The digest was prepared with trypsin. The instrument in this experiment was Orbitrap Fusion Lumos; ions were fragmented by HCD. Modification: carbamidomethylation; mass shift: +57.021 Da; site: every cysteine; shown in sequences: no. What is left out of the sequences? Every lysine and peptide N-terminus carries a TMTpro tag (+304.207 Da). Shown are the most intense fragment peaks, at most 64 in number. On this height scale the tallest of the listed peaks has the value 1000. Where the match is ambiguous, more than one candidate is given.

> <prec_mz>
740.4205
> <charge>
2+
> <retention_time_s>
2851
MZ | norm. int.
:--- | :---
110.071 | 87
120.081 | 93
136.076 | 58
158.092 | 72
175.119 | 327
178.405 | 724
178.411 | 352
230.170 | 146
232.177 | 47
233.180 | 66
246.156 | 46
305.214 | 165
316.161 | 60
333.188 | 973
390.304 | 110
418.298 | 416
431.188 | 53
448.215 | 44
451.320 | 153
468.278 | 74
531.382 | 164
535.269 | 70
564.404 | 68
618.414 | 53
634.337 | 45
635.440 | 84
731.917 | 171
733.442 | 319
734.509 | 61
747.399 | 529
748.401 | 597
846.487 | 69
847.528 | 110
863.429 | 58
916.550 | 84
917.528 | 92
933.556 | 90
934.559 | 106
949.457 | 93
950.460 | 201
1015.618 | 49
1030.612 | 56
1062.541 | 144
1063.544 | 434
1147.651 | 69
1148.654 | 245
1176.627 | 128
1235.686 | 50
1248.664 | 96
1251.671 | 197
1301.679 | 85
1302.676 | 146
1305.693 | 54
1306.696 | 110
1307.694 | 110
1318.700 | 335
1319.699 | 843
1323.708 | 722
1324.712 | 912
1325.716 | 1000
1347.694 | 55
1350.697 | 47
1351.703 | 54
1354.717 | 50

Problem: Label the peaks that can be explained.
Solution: 158.092 is y1-NH3, 175.119 is y1, 246.156 is y2, 305.214 is whole tag, 316.161 is y3-NH3, 333.188 is y3, 390.304 is a1, 418.298 is b1, 431.188 is y4-NH3, 448.215 is y4, 531.382 is b2, 618.414 is b3, 733.442 is b4, 747.399 is y7, 933.556 is b6, 934.559 is b6 isotope, 949.457 is y9, 1062.541 is y10, 1147.651 is b8

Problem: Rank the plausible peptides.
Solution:
- LLSDLSVDSAR (confidence 0.99)
Apparently also in the isolation window: DDVIVALK (2+, m/z 740.97): 451.320 is y1, 535.269 is b2, 564.404 is y2, 634.337 is b3, 635.440 is y3, 734.509 is y4, 846.487 is b5, 917.528 is b6, 1030.612 is b7